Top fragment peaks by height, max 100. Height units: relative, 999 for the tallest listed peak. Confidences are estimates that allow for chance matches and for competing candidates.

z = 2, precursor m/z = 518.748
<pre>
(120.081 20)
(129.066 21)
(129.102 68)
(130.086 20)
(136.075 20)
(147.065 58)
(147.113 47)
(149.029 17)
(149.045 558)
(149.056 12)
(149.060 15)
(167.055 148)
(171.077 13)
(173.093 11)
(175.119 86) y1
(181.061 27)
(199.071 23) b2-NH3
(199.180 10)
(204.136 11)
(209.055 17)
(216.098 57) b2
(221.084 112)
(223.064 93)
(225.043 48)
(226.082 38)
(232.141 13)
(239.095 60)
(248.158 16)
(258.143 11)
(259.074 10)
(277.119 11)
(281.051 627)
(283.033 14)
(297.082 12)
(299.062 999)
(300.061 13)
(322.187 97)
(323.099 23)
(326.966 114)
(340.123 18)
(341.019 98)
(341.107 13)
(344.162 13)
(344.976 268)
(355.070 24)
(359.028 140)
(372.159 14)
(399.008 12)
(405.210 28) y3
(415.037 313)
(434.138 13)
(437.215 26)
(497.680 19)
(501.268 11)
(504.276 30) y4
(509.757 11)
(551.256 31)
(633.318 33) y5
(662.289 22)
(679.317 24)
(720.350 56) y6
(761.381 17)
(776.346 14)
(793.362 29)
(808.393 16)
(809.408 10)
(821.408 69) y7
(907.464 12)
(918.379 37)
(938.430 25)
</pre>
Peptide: TNTSEVTER (highly likely)
PTMs: none
Formula: C40H69N13O19
Theoretical neutral mass: 1035.4833 Da
Share of listed intensity explained: 8%
Backbone bonds with an ion: 6 of 8
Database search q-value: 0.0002
Neutral mass: 1035.481 Da
Residues whose order the peaks leave open: T1-N2, T7-E8
Further peaks fit a co-eluting peptide: ENNQNDFR [z=2] - 322.187 y2 | 437.215 y3 | 551.256 y4 | 679.317 y5 | 793.362 y6

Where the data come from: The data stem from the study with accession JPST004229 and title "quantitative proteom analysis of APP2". Biological source: Arabidopsis thaliana. Proteins were proteolysed with trypsin. Instrument = Orbitrap Exploris 480; fragmentation = HCD.